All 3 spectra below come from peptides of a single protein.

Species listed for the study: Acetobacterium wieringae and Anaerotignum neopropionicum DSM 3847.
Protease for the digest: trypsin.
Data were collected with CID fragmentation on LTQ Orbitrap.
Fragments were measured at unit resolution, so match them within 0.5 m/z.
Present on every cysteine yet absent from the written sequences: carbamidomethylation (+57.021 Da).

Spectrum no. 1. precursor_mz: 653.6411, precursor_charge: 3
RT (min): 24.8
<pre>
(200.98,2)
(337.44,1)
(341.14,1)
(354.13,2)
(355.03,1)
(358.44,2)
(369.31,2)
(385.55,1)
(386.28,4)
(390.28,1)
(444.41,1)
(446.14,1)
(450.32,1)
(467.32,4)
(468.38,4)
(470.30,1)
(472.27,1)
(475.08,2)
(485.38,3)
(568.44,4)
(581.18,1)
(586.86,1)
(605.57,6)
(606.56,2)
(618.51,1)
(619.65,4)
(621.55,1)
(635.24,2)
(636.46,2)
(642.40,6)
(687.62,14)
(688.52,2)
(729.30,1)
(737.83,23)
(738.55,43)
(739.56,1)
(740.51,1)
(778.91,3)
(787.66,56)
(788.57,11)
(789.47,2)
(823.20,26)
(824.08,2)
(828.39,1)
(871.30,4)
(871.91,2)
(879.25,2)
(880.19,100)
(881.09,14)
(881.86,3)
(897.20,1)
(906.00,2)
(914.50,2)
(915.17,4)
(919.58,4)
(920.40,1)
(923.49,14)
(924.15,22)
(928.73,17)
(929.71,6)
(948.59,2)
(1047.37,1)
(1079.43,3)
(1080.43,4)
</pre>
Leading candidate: LSNAVTYFDTNDDNNKK, secure, 99%
Fragment matches:
880.19,y15 2+
787.66,y13 2+
823.20,y14 2+
737.83,y12 2+
923.49,y16 2+
687.62,y11 2+
568.44,b6-H2O
468.38,b5-NH3
386.28,b4
467.32,b5-H2O
200.98,b2
914.50,y16-H2O 2+
369.31,b4-NH3

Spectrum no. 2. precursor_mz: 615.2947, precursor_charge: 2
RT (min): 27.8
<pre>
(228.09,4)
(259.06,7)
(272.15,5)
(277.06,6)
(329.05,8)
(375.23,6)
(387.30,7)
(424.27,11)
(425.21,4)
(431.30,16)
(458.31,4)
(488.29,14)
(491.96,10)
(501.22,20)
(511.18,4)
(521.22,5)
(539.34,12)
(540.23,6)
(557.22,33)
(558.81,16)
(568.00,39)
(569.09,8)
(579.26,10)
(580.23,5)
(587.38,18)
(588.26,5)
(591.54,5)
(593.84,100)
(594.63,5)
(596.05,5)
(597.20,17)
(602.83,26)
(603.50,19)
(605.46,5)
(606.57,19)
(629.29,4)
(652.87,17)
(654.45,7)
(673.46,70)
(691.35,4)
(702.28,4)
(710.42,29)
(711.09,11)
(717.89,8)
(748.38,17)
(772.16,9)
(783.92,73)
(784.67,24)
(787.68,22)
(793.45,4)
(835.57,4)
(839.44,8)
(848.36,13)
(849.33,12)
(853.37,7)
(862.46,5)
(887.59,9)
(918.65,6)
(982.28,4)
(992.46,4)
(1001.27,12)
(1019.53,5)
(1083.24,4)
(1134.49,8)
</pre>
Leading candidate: DINDVPWDGAK, secure, 99%
Fragment matches:
673.46,y6
557.22,b5
501.22,y9 2+
606.57,prec-H2O 2+
539.34,b5-H2O
1001.27,y9
772.16,y7
887.59,y8
654.45,b6
458.31,b4

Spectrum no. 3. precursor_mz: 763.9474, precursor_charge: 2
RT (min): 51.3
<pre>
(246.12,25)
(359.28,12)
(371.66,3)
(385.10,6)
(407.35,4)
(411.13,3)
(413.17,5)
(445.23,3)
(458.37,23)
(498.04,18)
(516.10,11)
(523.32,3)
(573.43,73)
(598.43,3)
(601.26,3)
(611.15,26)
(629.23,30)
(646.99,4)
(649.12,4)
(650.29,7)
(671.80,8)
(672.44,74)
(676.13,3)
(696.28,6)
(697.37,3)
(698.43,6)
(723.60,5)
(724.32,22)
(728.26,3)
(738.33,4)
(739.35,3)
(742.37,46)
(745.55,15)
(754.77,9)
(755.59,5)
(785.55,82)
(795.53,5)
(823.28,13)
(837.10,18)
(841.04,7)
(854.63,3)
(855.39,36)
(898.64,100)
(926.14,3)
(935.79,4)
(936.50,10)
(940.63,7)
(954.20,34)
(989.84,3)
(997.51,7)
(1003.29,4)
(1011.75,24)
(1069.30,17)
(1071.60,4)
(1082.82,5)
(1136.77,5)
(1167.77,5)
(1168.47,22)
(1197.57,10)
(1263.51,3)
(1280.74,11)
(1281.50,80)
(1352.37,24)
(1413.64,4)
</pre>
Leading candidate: ISEDAIILVDVLAR, secure, 99%
Fragment matches:
898.64,y8
785.55,y7
1281.50,b12
672.44,y6
573.43,y5
742.37,b7
855.39,b8
629.23,b6
611.15,b6-H2O
246.12,y2
1011.75,y9
458.37,y4
1168.47,b11
724.32,b7-H2O
1069.30,b10
359.28,y3
516.10,b5
936.50,b9-H2O
1197.57,y11
754.77,prec-H2O 2+
1082.82,y10
1413.64,y13
601.26,a6
445.23,b4

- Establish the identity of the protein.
  Endo-1,4-beta-xylanase A (xynA1_6, A0A136WIQ2, Anaerotignum neopropionicum).

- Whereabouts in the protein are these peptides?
  DINDVPWDGAK (29-39), ISEDAIILVDVLAR (173-186), LSNAVTYFDTNDDNNKK (542-558).

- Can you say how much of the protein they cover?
  42 of 918 residues; coverage 5%.